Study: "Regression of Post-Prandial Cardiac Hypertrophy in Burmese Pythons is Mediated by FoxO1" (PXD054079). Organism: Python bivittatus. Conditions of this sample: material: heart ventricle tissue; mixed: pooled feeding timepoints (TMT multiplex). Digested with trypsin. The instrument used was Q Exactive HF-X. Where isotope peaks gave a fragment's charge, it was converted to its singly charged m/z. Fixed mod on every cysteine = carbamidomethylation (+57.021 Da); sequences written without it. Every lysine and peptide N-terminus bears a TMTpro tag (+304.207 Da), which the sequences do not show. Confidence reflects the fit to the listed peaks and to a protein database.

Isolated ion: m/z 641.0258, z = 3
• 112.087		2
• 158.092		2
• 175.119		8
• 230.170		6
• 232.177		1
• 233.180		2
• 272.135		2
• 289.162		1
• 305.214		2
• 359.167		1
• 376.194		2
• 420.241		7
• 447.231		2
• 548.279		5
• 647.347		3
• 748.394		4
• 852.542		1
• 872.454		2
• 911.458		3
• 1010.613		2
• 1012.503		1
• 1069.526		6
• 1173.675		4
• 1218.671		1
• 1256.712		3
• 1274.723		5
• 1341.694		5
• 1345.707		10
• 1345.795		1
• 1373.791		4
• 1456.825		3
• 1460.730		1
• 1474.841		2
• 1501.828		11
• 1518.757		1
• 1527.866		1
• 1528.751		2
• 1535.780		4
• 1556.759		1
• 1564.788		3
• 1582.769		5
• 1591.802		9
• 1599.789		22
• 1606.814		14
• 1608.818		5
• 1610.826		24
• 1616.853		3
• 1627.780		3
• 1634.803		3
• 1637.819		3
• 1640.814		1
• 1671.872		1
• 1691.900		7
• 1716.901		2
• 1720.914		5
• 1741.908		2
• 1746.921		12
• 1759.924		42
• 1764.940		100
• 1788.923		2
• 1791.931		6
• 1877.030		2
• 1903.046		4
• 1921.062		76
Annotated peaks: 175.119 is y(1), 289.162 is y(2), 376.194 is y(3), 447.231 is y(4), 548.279 is y(5), 647.347 is y(6), 748.394 is y(7), 911.458 is y(8), 1012.503 is y(9), 1069.526 is y(10), 1501.828 is y(11), 420.241 is b(1), 852.542 is b(2), 1010.613 is b(4), 1173.675 is b(5), 1274.723 is b(6), 1373.791 is b(7), 1474.841 is b(8), 158.092 is y(1)-NH3, 272.135 is y(2)-NH3, 359.167 is y(3)-NH3, 1256.712 is b(6)-H2O, 1456.825 is b(8)-H2O, 1527.866 is b(9)-H2O, 1345.795 is a(7), 1921.062 is precursor, 112.087 is imm R-NH3, 305.214 is cleaved tag
Likeliest peptide: DKGTYTVTASNR
Assignment confidence: confident
Calculated mass: 1920.0562 Da
Explained intensity: 34%
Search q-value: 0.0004
Protein match: Titin (TTN, A0A9F5I8Y1)
Location: 14767-14778
Order not shown by the fragments: none